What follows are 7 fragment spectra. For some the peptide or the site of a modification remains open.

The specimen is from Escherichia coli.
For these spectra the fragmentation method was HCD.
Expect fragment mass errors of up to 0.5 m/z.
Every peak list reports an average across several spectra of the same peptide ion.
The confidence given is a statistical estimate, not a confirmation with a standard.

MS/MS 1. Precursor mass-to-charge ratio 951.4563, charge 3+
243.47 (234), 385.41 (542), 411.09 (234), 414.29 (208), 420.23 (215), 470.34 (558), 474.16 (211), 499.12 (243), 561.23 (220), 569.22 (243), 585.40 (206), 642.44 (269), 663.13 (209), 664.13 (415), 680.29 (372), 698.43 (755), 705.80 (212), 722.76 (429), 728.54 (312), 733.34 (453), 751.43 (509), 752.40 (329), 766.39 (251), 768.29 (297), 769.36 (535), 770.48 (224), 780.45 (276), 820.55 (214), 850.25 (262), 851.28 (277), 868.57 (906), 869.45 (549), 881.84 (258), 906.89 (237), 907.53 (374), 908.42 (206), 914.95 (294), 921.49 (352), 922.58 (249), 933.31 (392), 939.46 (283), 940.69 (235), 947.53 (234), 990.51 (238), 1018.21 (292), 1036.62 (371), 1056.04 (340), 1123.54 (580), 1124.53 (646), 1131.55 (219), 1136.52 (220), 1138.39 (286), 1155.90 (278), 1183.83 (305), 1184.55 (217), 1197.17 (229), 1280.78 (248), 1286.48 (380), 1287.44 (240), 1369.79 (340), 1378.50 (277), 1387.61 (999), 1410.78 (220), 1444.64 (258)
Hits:
#1 PAQNSTVAVASQPTITYSESSGEQSANK | firm, 99%
Peak assignments:
- 411.09: b4 or y8(2+)
- 680.29: b7-H2O
- 698.43: b7
- 733.34: y7
- 769.36: b8
- 770.48: b8+i
- 820.55: y8
- 850.25: y16(2+)
- 868.57: b9
- 869.45: b9+i
- 907.53: y9
- 908.42: y9+i
- 921.49: b10-H2O
- 922.58: b10-H2O+i
- 939.46: b10
- 1036.62: y10
- 1123.54: y11
- 1136.52: b12-H2O
- 1286.48: y12
- 1287.44: y12+i
- 1378.50: y27(2+)
- 1387.61: y13

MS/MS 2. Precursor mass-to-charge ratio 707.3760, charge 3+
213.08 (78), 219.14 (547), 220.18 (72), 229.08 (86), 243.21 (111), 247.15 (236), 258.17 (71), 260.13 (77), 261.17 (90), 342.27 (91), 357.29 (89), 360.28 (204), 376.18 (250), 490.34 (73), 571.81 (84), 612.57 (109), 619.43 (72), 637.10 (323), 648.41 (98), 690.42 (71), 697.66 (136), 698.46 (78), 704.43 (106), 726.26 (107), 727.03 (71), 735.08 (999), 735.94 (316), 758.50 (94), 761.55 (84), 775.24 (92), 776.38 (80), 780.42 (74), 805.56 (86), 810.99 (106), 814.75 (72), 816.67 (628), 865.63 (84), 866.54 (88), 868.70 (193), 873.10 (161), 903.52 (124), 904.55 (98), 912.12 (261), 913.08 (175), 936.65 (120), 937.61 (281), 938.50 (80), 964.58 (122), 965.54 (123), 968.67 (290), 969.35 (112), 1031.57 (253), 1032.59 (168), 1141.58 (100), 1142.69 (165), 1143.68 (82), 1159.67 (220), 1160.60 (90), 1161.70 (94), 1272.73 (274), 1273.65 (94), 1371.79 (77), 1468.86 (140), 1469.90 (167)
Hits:
#1 FVELYPVLQQQAQTDGKR | firm, 99%
Peak assignments:
- 219.14: a2
- 247.15: b2
- 342.27: y3-H2O
- 360.28: y3
- 376.18: b3
- 490.34: y13(3+)
- 637.10: y11(2+)
- 704.43: y6
- 735.08: y13(2+)
- 758.50: y7-NH3
- 814.75: b14-H2O(2+)
- 816.67: y14(2+)
- 873.10: y15(2+)
- 903.52: y8
- 937.61: y16(2+)
- 964.58: b17-H2O(2+)
- 1031.57: y9
- 1032.59: y9+i
- 1141.58: y10-H2O
- 1159.67: y10
- 1160.60: y10+i
- 1272.73: y11
- 1273.65: y11+i
- 1371.79: y12
- 1468.86: y13

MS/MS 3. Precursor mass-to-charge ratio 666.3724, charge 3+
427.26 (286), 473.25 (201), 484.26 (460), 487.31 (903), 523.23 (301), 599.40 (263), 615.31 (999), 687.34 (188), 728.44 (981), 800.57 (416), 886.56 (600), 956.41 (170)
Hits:
#1 LVSQSGLPLDTSALQAQLR | tentative, 60%
Peak assignments:
- 487.31: y4
- 599.40: y11-H2O(2+)
- 615.31: y5
- 728.44: y6
- 886.56: y8

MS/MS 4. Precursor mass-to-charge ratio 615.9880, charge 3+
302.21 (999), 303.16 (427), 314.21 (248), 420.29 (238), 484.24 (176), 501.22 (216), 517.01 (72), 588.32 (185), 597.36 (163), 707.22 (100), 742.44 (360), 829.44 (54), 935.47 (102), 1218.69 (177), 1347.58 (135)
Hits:
#1 NLSWLQYQQGQVVPVS | good, 90%
Peak assignments:
- 302.21: y3
- 484.24: b4-NH3
- 501.22: b4
- 517.01: b8(2+)
- 597.36: b5-NH3
- 742.44: b6
- 1218.69: b10

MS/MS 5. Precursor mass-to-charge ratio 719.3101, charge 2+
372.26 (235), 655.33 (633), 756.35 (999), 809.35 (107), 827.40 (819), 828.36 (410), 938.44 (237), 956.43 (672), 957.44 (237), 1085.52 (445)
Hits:
#1 Q[Gln->pyro-Glu]QIEEATSDYDR | good, 90%
Peak assignments:
- 655.33: y5
- 756.35: y6
- 809.35: y7-H2O
- 827.40: y7
- 828.36: y7+i
- 938.44: y8-H2O
- 956.43: y8
- 957.44: y8+i
- 1085.52: y9

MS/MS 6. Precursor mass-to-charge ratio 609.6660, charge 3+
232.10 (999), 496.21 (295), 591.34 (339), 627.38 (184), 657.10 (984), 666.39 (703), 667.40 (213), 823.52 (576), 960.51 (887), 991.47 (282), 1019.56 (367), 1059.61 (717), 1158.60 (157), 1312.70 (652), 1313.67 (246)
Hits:
#1 AVAC[Carbamidomethyl]LGPVVHTLLSDFK | good, 90%
Peak assignments:
- 496.21: y4
- 591.34: y5-H2O
- 657.10: y12(2+)
- 666.39: b13(2+)
- 823.52: y7
- 960.51: y8
- 1059.61: y9
- 1158.60: y10
- 1312.70: y12
- 1313.67: y12+i

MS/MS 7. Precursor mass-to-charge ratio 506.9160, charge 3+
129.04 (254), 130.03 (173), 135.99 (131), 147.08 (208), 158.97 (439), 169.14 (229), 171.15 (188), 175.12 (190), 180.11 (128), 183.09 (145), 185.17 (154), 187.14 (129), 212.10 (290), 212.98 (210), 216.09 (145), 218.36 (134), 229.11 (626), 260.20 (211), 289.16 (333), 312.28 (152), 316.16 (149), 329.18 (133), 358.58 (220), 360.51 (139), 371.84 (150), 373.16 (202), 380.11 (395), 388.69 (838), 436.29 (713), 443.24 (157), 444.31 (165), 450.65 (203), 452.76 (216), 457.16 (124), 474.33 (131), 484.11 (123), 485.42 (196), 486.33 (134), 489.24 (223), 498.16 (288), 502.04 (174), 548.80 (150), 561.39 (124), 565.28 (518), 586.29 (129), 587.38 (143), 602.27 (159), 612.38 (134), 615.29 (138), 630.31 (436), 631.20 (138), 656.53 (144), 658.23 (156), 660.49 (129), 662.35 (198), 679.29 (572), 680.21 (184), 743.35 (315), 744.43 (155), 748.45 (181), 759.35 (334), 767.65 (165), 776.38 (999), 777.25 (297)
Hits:
#1 KEGEWIPNEFGGR | firm, 99%
Peak assignments:
- 158.97: Imm-W
- 175.12: y1
- 289.16: y3
- 388.69: y7(2+)
- 436.29: y4
- 444.31: b4
- 565.28: y5
- 630.31: b5
- 631.20: b5+i
- 679.29: y6
- 680.21: y6+i
- 743.35: b6
- 744.43: b6+i
- 776.38: y7
- 777.25: y7+i